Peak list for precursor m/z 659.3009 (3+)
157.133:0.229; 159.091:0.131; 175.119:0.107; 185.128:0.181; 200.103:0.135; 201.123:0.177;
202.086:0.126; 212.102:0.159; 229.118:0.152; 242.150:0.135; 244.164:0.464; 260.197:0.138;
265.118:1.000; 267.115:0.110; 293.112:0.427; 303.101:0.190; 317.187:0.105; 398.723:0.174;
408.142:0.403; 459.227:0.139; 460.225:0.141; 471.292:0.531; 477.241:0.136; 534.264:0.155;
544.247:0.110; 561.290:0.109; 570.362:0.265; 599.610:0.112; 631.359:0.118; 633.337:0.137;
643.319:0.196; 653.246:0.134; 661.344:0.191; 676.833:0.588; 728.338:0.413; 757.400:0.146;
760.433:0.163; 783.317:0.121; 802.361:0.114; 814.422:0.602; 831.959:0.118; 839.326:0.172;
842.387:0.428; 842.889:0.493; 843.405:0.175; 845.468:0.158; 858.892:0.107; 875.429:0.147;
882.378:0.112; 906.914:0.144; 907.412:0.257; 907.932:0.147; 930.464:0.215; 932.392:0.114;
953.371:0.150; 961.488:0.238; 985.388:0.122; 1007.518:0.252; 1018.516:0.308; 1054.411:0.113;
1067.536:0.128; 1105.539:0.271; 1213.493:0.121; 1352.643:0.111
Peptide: YEDICPSTHNMDVPNIK 0.99
PTMs: none | Precursor mass error: -0.3 ppm | Share of listed intensity explained: 41% | Bond coverage: 10 of 16 | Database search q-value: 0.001 | Residues whose order the peaks leave open: P6-T8, N10-D12, P14-N15, I16-K17
Labelled peaks:
a2: 265.12
y12^2+: 676.83
y4: 471.29
y15^2+ 13C: 842.89
y15^2+: 842.39
b2: 293.11
y13^2+: 728.34
b3: 408.14
y5: 570.36
y16^2+ 13C: 907.41
y8: 930.46
y9^2+: 534.26
y16^2+: 906.91
y2: 260.20
y9: 1067.54
y12: 1352.64

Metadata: The sample comes from Cricetulus griseus. Sample details: strain: CHO-K1 (monoclonal antibody producing); material: cells; medium: SFM-II; treatment: temperature shift to 31 °C. The digesting enzyme was trypsin. These are HCD spectra acquired on Orbitrap Eclipse.